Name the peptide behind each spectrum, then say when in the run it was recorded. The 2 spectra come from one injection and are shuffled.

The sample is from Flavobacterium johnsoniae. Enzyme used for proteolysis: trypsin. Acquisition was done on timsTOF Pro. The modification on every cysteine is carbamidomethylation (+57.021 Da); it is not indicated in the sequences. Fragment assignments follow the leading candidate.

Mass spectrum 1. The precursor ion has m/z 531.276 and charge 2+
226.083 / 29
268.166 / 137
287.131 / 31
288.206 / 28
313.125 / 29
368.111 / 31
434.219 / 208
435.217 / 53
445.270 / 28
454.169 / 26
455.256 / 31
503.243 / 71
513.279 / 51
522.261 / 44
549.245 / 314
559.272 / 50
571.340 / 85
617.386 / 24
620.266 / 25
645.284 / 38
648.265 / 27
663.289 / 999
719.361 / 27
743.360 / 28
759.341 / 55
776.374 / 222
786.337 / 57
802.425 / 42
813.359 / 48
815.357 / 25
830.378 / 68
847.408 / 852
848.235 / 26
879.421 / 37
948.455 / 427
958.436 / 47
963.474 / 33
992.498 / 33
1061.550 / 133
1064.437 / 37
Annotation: 434.219 [y4]; 549.245 [y5 +N(+0.98)]; 663.289 [y6 +N]; 776.374 [y7 +L]; 847.408 [y8 +A]; 948.455 [y9 +T]; 759.341 [y7-17]; 830.378 [y8-17]; 268.166 [b3-18]
ID: LTALNN(+0.98)GMAR (99%)
Retention time: 22.8 min

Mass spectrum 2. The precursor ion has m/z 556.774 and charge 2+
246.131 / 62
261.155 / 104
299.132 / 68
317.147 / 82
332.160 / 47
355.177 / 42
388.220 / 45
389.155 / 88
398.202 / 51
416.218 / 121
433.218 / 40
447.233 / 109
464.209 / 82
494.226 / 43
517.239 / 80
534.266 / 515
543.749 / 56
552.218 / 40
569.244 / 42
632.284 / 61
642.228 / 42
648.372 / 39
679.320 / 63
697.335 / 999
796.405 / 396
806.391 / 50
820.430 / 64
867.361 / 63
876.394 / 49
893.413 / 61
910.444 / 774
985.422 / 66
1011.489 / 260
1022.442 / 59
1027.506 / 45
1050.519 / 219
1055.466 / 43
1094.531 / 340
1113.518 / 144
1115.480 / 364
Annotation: 261.155 [y2 +NK]; 447.233 [y3 +W]; 534.266 [y4 +S]; 697.335 [y5 +Y]; 796.405 [y6 +V]; 910.444 [y7 +N]; 1011.489 [y8 +T]; 317.147 [b3 +TTN]; 416.218 [b4 +V]; 517.239 [y4-17]; 679.320 [y5-18]; 893.413 [y7-17]; 299.132 [b3-18]; 398.202 [b4-18]; 388.220 [a4]
ID: TTNVYSWNK (99%)
Retention time: 23.0 min